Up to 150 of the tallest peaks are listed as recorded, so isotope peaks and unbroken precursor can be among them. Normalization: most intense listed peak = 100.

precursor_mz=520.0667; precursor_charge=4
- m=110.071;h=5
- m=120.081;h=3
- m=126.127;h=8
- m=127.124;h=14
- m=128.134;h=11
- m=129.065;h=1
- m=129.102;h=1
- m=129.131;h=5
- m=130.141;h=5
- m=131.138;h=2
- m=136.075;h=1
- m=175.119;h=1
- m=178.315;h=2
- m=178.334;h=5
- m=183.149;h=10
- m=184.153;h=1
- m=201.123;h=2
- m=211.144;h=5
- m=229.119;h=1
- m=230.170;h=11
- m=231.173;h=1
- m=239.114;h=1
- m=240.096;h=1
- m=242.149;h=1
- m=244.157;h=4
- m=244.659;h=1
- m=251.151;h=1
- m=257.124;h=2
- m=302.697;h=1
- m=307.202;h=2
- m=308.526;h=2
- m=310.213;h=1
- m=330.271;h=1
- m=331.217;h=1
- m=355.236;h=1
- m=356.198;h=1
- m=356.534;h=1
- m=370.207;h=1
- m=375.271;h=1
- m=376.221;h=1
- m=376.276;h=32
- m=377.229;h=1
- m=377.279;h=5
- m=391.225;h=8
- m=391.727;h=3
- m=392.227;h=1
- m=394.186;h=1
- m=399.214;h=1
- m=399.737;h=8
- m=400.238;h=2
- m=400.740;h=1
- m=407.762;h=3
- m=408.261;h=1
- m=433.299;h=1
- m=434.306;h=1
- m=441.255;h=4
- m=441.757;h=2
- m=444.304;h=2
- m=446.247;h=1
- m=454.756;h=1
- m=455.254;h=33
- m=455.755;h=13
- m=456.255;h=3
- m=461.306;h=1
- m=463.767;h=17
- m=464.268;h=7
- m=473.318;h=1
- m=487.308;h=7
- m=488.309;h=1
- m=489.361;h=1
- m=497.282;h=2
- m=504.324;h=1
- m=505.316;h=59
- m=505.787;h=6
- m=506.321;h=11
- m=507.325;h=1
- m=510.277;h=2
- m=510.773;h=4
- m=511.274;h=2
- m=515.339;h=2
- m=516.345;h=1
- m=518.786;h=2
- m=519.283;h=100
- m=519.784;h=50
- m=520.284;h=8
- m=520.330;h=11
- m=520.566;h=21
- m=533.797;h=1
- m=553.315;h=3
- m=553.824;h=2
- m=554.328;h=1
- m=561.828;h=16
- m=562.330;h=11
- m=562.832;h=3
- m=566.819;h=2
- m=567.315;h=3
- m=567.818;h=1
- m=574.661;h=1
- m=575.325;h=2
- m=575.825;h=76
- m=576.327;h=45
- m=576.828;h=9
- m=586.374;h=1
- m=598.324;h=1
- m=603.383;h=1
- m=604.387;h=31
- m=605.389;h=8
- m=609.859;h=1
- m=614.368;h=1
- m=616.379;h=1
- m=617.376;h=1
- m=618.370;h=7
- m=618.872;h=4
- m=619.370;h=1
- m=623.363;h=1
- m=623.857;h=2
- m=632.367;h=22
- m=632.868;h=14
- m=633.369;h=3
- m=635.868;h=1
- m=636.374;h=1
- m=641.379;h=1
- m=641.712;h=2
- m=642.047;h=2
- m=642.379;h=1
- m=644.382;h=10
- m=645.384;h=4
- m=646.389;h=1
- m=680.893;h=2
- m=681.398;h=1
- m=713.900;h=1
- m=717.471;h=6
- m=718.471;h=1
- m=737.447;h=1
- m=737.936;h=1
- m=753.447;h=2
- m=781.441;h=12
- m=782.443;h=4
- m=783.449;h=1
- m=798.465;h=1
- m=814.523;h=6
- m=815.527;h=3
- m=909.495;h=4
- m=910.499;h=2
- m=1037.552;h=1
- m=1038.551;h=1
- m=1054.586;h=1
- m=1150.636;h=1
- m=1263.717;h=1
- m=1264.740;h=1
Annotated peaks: 376.276 -> y1 +K(tmt); 505.316 -> y2 +E; 604.387 -> y3 +V; 302.697 -> y3²⁺; 717.471 -> y4 +L; 814.523 -> y5 +P; 407.762 -> y5²⁺; 331.217 -> b1 +(tmt)-T; 444.304 -> b2 +L; 515.339 -> b3 +A; 644.382 -> b4 +E; 781.441 -> b5 +H; 391.225 -> b5²⁺; 909.495 -> b6 +Q; 455.254 -> b6²⁺; 1037.552 -> b7 +Q; 1150.636 -> b8 +L; 575.825 -> b8²⁺; 1263.717 -> b9 +I; 632.367 -> b9²⁺; 680.893 -> b10²⁺ +P; 487.308 -> y2-H2O; 244.157 -> y2-H2O²⁺; 586.374 -> y3-H2O; 446.247 -> b6-H2O²⁺; 510.277 -> b7-H2O²⁺; 510.773 -> b7-NH3²⁺; 566.819 -> b8-H2O²⁺; 567.315 -> b8-NH3²⁺; 623.363 -> b9-H2O²⁺; 623.857 -> b9-NH3²⁺; 753.447 -> a5; 183.149 -> internal IP-CO; 201.123 -> internal VE-CO; 211.144 -> internal IP; 229.119 -> internal VE; 242.149 -> internal QL; 257.124 -> internal QQ; 310.213 -> internal PLV; 355.236 -> internal QLI; 370.207 -> internal QQL; 394.186 -> internal HQQ; 110.071 -> imm. H; 230.170 -> tag ion; 126.127 -> reporter; 127.124 -> reporter; 128.134 -> reporter; 129.131 -> reporter; 130.141 -> reporter; 131.138 -> reporter; 184.153 -> internal IP-CO 13C; 231.173 -> tag ion 13C; 244.659 -> y2-H2O²⁺ 13C; 377.279 -> y1 13C; 391.727 -> b5²⁺ 13C; 392.227 -> b5²⁺ 13C2; 408.261 -> y5²⁺ 13C; 455.755 -> b6²⁺ 13C; 456.255 -> b6²⁺ 13C2; 488.309 -> y2-H2O 13C; 506.321 -> y2 13C; 507.325 -> y2 13C2; 511.274 -> b7-NH3²⁺ 13C; 516.345 -> b3 13C; 567.818 -> b8-NH3²⁺ 13C; 576.327 -> b8²⁺ 13C; 576.828 -> b8²⁺ 13C2; 605.389 -> y3 13C; 632.868 -> b9²⁺ 13C; 633.369 -> b9²⁺ 13C2; 645.384 -> b4 13C; 646.389 -> b4 13C2; 681.398 -> b10²⁺ 13C; 718.471 -> y4 13C; 782.443 -> b5 13C; 783.449 -> b5 13C2; 815.527 -> y5 13C; 910.499 -> b6 13C; 1038.551 -> b7 13C
Peptide call: (tmt)-TLAEHQQLIPLVEK(tmt)
Confidence: very strong, 99%
Close rivals: none close
Molecular formula: C89[13C]8H163N21[15N]2O26
Calculated mass: 2076.2349 Da
Matched intensity: 62%
Source protein: Ubiquitin carboxyl-terminal hydrolase isozyme L5 (UCHL5, Q9Y5K5)
Location: 302-315
Order taken from the database: none

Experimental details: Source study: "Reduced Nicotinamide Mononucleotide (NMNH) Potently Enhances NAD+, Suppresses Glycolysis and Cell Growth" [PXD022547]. The biological source of the sample is Homo sapiens. Sample conditions: material: cultured cells. The protease used was trypsin. The measurements used Orbitrap Fusion Lumos as the mass spectrometer and HCD for fragmentation.